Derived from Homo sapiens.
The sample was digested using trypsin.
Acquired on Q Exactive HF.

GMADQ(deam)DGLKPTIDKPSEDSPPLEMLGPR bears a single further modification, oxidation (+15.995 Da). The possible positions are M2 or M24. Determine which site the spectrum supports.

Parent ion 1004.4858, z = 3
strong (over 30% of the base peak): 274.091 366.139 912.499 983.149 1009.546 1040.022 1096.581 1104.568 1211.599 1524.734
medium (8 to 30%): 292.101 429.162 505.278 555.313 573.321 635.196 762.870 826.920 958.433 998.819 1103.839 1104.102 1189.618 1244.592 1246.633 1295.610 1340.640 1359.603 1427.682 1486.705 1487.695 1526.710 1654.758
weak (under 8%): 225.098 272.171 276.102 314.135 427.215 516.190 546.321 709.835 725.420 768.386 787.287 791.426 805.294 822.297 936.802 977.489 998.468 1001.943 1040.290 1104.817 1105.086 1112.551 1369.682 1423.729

Localized to M2: GM(ox)ADQ(deam)DGLKPTIDKPSEDSPPLEMLGPR. M2, not M24, is consistent with y9 at 1009.546, y10 at 1096.581 and y14 at 1524.734.

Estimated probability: 95%
Peak labels: 272.171 y2 | 573.321 y5 | 912.499 y8 | 1009.546 y9 | 505.278 y9^2 | 1096.581 y10 | 1211.599 y11 | 1340.640 y12 | 1427.682 y13 | 1524.734 y14 | 762.870 y14^2 | 826.920 y15^2 | 1040.022 y19^2 | 1246.633 y23^2 | 276.102 b3 | 635.196 b6 | 805.294 b8 | 1244.592 b12 | 1359.603 b13 | 1487.695 b14 | 958.433 b18^2 | 1001.943 b19^2 | 787.287 b8-18 | 1295.610 b13-64 | 1654.758 b16-17 | 983.149 parent-64^3 | 998.468 parent-18^3 | 998.819 parent-17^3 | 314.135 internal PSE | 427.215 internal PTID | 429.162 internal PSED | 516.190 internal PSEDS | 555.313 internal PTIDK